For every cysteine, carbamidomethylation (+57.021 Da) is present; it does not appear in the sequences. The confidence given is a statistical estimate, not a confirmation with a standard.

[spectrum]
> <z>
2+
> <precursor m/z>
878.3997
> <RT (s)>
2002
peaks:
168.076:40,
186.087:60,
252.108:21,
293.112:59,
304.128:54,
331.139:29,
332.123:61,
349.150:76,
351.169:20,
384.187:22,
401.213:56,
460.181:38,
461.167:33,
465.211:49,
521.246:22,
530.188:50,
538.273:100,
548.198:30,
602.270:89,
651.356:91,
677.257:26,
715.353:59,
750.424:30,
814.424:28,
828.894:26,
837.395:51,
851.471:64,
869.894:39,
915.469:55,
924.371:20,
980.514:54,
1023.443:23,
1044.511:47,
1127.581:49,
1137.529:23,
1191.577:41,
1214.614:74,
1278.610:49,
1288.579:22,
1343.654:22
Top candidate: QGYESFETVLHNGM(+15.99)K
P(correct): 99%
Modified residues: oxidation on M14; Chemical formula: C76H114N20O26S; Monoisotopic mass: 1754.7934 Da; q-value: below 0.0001; Source protein: Beta-lactamase domain protein (Fjoh_4881, A5FA92); Residues: 243-257; Protein's organism: Flavobacterium johnsoniae; Observed mass: 1754.785 Da; Order taken from the database: Q1-G2, G13-K15
Fragment annotation: 351.169 = y3 | 465.211 = y4 | 602.270 = y5 | 715.353 = y6 | 814.424 = y7 | 915.469 = y8 | 1044.511 = y9 | 1191.577 = y10 | 1278.610 = y11 | 186.087 = b2 | 349.150 = b3 | 401.213 = y4-CH4SO | 538.273 = y5-CH4SO | 651.356 = y6-CH4SO | 750.424 = y7-CH4SO | 851.471 = y8-CH4SO | 980.514 = y9-CH4SO | 1127.581 = y10-CH4SO | 1214.614 = y11-CH4SO | 1343.654 = y12-CH4SO | 168.076 = b2-H2O | 331.139 = b3-H2O | 332.123 = b3-NH3 | 460.181 = b4-H2O | 461.167 = b4-NH3 | 548.198 = b5-NH3 | 924.371 = b8-H2O | 1023.443 = b9-H2O | 869.894 = p-NH3^2 | 252.108 = int(HN) | 293.112 = int(YE)

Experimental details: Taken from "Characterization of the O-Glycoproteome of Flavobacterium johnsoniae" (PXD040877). The origin of the sample is Flavobacterium johnsoniae UW101. The proteins were cleaved with trypsin. Instrument: Orbitrap Fusion Lumos.